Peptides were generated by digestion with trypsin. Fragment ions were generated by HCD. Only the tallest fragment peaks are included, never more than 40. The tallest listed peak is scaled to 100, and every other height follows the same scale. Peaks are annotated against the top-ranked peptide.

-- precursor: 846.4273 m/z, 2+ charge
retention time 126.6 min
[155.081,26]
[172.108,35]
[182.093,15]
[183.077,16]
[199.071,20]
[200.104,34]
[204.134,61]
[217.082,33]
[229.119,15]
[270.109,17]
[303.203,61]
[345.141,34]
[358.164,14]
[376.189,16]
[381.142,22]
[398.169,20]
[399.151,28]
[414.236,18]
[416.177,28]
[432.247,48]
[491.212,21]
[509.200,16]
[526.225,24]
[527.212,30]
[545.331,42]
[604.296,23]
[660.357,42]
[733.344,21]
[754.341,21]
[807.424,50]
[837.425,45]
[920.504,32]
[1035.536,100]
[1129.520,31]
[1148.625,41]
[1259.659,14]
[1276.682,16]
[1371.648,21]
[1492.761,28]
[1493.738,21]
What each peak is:
204.134 → y2+ +GK
303.203 → y3+ +V
432.247 → y4+ +E
545.331 → y5+ +I
660.357 → y6+ +D
807.424 → y7+ +F
920.504 → y8+ +L
1035.536 → y9+ +D
1148.625 → y10+ +I
1276.682 → y11+ +Q
1492.761 → y13+ +SE
200.104 → b2+ +QA
416.177 → b4+ +SE
414.236 → y4-H2O+
1259.659 → y11-NH3+
182.093 → b2-H2O+
183.077 → b2-NH3+
270.109 → b3-NH3+
398.169 → b4-H2O+
399.151 → b4-NH3+
526.225 → b5-H2O+
527.212 → b5-NH3+
754.341 → b7-H2O+
1129.520 → b10-H2O+
1371.648 → b12-H2O+
172.108 → a2+
837.425 → prec-H2O++
199.071 → int SE-H2O
217.082 → int SE
229.119 → int ID
345.141 → int SEQ
358.164 → int DIE
376.189 → int DLF
491.212 → int DLFD
Putative IDs:
  QASEQIDLFDIEVGK (prob. 99%)
Monoisotopic mass: 1690.8414 Da | Bond coverage: 11 of 14